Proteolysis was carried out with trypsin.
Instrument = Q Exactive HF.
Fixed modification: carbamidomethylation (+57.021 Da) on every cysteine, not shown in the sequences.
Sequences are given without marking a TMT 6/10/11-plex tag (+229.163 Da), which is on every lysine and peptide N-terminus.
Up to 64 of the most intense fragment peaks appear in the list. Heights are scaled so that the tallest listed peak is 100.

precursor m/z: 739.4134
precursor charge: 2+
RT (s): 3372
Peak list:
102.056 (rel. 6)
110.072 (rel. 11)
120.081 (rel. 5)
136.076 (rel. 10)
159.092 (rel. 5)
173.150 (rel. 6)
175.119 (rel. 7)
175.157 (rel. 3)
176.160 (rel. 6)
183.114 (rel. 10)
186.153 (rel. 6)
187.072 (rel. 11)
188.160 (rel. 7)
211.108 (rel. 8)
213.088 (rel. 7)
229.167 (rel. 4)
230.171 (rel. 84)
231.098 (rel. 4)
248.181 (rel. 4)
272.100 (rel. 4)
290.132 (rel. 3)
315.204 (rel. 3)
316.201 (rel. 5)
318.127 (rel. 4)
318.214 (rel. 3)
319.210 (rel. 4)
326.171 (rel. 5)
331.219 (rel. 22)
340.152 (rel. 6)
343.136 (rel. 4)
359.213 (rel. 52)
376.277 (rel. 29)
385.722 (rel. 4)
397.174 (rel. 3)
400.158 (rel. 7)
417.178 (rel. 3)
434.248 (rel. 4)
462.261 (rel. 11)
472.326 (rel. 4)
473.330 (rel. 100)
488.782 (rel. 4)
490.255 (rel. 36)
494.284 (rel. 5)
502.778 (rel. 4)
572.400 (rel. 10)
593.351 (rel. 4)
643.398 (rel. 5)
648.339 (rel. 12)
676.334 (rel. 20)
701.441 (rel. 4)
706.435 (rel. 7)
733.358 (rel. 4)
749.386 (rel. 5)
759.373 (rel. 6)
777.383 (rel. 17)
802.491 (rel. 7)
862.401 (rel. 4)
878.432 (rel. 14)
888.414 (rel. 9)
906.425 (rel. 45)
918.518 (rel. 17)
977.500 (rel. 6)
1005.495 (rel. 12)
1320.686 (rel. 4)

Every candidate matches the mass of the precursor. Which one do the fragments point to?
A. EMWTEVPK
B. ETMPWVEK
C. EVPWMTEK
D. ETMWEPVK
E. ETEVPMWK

Option A: EMWTEVPK. Matched ions (b and y): 11 for A, 2 for B, 2 for C, 6 for D and 2 for E.

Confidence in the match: secure
Interpreted peaks: imm(E) = 102.056, imm(W) = 159.092, internal TE-H2O = 213.088, intact tag = 230.171, internal TE = 231.098, internal MW-CO = 290.132, internal MW = 318.127, internal EVP = 326.171, a1+ = 331.219, b1+ = 359.213, y1+ = 376.277, internal WTE = 417.178, a2+ = 462.261, y2+ = 473.330, b2+ = 490.255, y3+ = 572.400, a3+ = 648.339, b3+ = 676.334, y4+ = 701.441, a4+ = 749.386, b4-H2O+ = 759.373, b4+ = 777.383, y5+ = 802.491, a5+ = 878.432, b5-H2O+ = 888.414, b5+ = 906.425, a6+ = 977.500, b6+ = 1005.495